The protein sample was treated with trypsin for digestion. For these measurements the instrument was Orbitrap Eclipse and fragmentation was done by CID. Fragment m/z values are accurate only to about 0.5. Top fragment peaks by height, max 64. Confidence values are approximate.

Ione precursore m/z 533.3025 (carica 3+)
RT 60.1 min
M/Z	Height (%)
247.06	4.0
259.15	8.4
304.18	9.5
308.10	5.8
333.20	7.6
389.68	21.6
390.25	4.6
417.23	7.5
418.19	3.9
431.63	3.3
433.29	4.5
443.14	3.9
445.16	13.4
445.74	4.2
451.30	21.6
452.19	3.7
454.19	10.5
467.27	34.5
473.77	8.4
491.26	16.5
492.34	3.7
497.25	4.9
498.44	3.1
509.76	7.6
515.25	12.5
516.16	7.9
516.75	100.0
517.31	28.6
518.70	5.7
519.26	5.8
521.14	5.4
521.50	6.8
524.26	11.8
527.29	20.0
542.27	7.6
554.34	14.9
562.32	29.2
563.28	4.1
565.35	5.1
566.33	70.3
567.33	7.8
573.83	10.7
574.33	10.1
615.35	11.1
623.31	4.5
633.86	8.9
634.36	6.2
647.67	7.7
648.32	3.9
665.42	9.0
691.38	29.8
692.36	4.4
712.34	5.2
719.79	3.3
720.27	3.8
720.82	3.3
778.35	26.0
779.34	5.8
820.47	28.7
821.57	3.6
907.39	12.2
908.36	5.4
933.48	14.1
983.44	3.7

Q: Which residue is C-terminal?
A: Lysine [K].

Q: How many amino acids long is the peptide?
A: Length: 9 residues.

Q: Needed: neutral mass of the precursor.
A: A neutral mass of 1596.886 Da follows from (m/z − 1.00728) × 3.

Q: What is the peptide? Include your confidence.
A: [TMTpro]-VEGDDLVDK[TMTpro] (98%)

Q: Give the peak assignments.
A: 333.20 y3++; 389.68 y4++; 433.29 y1-H2O; 451.30 y1; 452.19 y1 M+1; 467.27 b6++; 515.25 b2-H2O; 516.75 b7++; 524.26 y7-H2O++; 527.29 precursor-H2O+++; 562.32 a3; 566.33 y2; 567.33 y2 M+1; 574.33 b8++; 665.42 y3; 778.35 y4; 779.34 y4 M+1; 820.47 b5; 821.57 b5 M+1; 933.48 b6

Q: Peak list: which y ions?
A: y1, y2, y3 and y4.

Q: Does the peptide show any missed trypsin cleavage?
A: There are none.

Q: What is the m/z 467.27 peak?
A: The ion at m/z 467.27 is b6++, corresponding to the first 6 residues (VEGDDL), charge 2+.

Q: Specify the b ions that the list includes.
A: b5, b6, b7 and b8.